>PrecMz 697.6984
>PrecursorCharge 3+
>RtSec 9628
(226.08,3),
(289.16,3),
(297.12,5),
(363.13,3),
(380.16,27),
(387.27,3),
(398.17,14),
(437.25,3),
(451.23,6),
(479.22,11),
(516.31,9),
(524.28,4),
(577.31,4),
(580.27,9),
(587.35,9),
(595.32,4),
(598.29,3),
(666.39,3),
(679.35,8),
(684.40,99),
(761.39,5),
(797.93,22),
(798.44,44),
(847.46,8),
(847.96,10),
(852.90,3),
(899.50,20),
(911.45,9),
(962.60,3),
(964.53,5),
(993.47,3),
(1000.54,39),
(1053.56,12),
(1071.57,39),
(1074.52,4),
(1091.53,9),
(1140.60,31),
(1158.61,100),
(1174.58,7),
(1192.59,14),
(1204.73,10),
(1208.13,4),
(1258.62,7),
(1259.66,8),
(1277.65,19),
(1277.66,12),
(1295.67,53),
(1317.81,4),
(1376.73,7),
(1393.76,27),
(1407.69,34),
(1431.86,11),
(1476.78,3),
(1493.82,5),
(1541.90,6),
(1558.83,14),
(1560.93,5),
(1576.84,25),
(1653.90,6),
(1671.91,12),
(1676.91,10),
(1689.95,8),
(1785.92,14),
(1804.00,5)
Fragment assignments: {"y3": 387.27, "y4": 516.31, "y5": 587.35, "y6": 684.40, "y7": 798.44, "y8": 899.50, "y9": 1000.54, "y10": 1071.57, "y11": 1158.61, "y12": 1295.67, "y14": 1493.82, "y15^2": 797.93, "y16^2": 847.46, "b2": 226.08, "b3": 297.12, "b4": 398.17, "b6": 598.29, "b11": 1091.53, "b12": 1192.59, "b14": 1407.69, "b17^2": 852.90, "y6-H2O": 666.39, "y10-H2O": 1053.56, "y11-H2O": 1140.60, "y12-H2O": 1277.66, "y13-H2O": 1376.73, "y14-NH3": 1476.78, "y15-H2O": 1576.84, "y16-NH3": 1676.91, "b4-H2O": 380.16, "b5-H2O": 479.22, "b6-H2O": 580.27, "b7-H2O": 679.35, "b11-NH3": 1074.52, "b12-H2O": 1174.58, "int(TVVH)": 437.25, "y16^2 M+1": 847.96}
Best candidate: [-17.0265]-QNATVTVVHSATTNPAEIVR (confident)
Mods: cyclisation to pyroglutamate on the N-terminus | Molecular formula: C89H147N27O31 | Monoisotopic mass: 2090.0756 Da | Error: -1.1 ppm | Matched intensity: 78% | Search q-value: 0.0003 | From protein: Uncharacterized protein (LOC112284233, A0A2K1KBE0) | Protein positions: 242-261 | Precursor neutral mass: 2090.073 Da

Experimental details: The analysed material came from Physcomitrium patens. Digestion enzyme: trypsin. Mass spectrometer used: LTQ Orbitrap Velos.